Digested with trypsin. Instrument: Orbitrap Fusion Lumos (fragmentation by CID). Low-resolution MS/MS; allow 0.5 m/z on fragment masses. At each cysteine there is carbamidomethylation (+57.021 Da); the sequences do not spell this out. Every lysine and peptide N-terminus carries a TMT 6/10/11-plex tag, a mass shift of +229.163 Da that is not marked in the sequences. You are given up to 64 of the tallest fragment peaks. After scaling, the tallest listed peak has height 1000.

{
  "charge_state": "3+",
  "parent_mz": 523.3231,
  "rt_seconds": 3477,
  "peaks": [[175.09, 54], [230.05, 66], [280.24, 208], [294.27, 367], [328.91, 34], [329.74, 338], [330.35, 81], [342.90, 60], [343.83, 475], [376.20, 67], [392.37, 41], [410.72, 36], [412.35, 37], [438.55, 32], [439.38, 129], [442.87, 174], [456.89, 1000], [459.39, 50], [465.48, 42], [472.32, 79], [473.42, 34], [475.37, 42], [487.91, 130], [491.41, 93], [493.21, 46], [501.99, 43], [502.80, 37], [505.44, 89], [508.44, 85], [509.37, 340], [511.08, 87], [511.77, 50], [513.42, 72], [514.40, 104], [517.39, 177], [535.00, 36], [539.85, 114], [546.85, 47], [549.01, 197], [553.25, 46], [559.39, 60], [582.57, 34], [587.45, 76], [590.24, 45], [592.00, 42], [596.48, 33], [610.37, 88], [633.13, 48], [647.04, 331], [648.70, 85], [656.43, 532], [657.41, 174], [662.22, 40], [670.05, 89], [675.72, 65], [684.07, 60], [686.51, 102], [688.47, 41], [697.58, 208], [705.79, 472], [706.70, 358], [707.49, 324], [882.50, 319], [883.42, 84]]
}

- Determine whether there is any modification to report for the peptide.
  No, none.

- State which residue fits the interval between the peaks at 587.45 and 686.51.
  The distance between the peaks is 99.06, which fits the residue mass of valine (V), 99.07.

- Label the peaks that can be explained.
  y(1) +R (175.09), y(4) +PVT (472.32), y(5)++ +S (280.24), y(6) +P (656.43), y(6)++ (328.91), y(8) +PE (882.50), y(9)++ +V (491.41), b(1) +K (587.45), b(1)++ (294.27), b(2) +V (686.51), b(2)++ (343.83), b(4)++ +PE (456.89), b(5)++ +P (505.44), b(6)++ +S (549.01), b(8)++ +PV (647.04), b(9)++ +T (697.58), b(6)-H2O++ (539.85), p-H2O+++ (517.39), y(4) 13C (473.42), y(6) 13C (657.41), y(8) 13C (883.42)

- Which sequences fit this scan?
  KVPEPSPVTR (0.99)

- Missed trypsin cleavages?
  The count is 1, after K1.

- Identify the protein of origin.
  Kinesin-like protein KIF21A (Kif21a, Q9QXL2), residues 1236 to 1245.